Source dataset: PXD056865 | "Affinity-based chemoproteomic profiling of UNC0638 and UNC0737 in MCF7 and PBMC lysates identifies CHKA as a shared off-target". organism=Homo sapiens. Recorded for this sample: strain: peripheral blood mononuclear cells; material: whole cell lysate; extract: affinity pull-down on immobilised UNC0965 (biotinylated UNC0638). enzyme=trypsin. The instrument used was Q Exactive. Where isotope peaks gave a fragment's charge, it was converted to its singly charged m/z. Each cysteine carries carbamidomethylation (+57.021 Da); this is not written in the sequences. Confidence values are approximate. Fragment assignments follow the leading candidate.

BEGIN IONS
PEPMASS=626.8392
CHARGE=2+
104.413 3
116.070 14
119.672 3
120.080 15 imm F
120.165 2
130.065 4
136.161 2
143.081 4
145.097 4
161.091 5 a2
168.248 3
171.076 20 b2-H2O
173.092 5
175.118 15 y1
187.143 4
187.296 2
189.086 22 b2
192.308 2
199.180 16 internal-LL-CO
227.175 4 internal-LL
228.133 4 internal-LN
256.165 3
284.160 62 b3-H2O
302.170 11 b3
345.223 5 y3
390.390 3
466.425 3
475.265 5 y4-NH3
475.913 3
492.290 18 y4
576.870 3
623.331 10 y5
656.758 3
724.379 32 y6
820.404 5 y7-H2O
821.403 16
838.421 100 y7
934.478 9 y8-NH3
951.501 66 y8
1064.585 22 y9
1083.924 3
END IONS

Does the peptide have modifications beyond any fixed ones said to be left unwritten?
No, nothing to report.

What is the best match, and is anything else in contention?
STLLNTMFGLR (confident)

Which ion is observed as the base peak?
Peak m/z 838.421 -> y7: the last 7 residues (NTMFGLR), charge 1+.

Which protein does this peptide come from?
Up-regulator of cell proliferation (URGCP, Q8TCY9), residues 706 to 716.